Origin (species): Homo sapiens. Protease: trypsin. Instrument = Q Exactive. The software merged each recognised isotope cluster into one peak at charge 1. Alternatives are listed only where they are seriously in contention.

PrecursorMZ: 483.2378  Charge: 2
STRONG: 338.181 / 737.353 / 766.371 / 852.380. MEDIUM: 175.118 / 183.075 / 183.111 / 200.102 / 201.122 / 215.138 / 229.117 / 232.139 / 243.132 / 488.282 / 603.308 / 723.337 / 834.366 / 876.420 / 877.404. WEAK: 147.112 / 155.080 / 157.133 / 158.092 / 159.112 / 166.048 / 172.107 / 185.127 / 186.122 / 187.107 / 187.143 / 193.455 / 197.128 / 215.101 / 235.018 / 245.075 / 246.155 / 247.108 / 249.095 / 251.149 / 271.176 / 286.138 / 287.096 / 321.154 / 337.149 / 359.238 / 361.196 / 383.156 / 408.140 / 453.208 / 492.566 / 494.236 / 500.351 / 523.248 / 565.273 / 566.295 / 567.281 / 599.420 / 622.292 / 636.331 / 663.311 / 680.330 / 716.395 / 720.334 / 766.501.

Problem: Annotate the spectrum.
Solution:
y1 +R	175.118
y2 +Y	338.181
y3 +D	453.208
y4 +L	566.295
y5 +N	680.330
y6 +G	737.353
y7 +D	852.380
b2 +ID	229.117
b3 +G	286.138
y1-NH3	158.092
y2-NH3	321.154
y5-NH3	663.311
y6-NH3	720.334
y7-H2O	834.366
b4-NH3	383.156
a2	201.122
DGN internal	287.096

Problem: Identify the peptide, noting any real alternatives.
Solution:
#1 IDGNLDYR (prob. 0.99)

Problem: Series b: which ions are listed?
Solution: b2 and b3.

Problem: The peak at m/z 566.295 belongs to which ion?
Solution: The signal at m/z 566.295 is annotated y4: the last 4 residues (LDYR), charge 1+.

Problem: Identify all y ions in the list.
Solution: y1, y2, y3, y4, y5, y6 and y7.

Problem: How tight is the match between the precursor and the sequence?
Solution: Using the theoretical m/z of 483.2380, one obtains an error of -0.4 ppm.